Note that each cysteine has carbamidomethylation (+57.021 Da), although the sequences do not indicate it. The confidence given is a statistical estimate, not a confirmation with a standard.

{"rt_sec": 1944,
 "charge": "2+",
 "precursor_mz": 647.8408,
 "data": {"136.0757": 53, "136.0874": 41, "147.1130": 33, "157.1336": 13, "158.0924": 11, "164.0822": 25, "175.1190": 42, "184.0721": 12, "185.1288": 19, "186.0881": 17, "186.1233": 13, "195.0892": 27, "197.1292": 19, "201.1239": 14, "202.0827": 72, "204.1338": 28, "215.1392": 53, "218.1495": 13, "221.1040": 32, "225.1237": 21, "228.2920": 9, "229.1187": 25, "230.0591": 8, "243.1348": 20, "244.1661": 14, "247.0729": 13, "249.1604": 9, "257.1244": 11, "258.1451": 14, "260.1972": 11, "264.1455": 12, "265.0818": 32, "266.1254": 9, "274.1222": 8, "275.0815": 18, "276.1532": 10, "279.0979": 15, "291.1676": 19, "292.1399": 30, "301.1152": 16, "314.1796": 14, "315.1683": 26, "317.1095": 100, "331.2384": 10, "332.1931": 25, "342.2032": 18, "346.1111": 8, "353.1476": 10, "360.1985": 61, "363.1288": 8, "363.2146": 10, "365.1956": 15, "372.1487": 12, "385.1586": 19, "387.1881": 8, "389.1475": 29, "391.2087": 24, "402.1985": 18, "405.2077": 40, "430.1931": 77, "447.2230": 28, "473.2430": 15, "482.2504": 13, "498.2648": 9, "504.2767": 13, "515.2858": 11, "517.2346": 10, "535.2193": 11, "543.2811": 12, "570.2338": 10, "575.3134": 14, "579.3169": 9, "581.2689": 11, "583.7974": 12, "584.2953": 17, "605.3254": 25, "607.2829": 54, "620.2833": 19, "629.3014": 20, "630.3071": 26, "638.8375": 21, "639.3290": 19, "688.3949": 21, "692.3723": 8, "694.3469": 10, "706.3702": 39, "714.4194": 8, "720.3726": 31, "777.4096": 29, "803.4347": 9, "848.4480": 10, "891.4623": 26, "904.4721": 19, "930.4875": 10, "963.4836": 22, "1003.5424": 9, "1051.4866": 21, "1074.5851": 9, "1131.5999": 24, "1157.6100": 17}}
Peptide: (+26)-HGAVTDIKDQGK
Assignment confidence: 0.90
Monoisotopic mass: 1293.6677 Da
Precursor mass error: -0.5 ppm
Explained intensity: 35%
Bond coverage: 11 of 11
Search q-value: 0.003
Neutral mass: 1293.667 Da
Stretches of unproven order: none
Assignments: 136.0874 is a1; 147.1130 is y1; 164.0822 is b1; 186.1233 is y2-H2O; 204.1338 is y2; 221.1040 is b2; 264.1455 is a3; 292.1399 is b3; 301.1152 is int(DQG); 314.1796 is y3-H2O; 315.1683 is y3-NH3; 332.1931 is y3; 363.2146 is a4; 387.1881 is int(AVTD); 391.2087 is b4; 430.1931 is y4-NH3; 447.2230 is y4; 473.2430 is b9-H2O^2+; 482.2504 is b9^2+; 575.3134 is y5; 607.2829 is b6; 638.8375 is parent-H2O^2+; 639.3290 is parent-NH3^2+; 688.3949 is y6; 692.3723 is a7; 720.3726 is b7; 803.4347 is y7; 848.4480 is b8; 904.4721 is y8; 963.4836 is b9; 1003.5424 is y9; 1074.5851 is y10; 1131.5999 is y11

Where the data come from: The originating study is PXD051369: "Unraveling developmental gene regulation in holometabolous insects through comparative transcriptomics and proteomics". The sample under study is from Bombyx mori. Sample details: material: whole animal; time: egg, freshly laid (white); stage: egg. Digestion enzyme: trypsin. These are HCD spectra acquired on Orbitrap Exploris 480.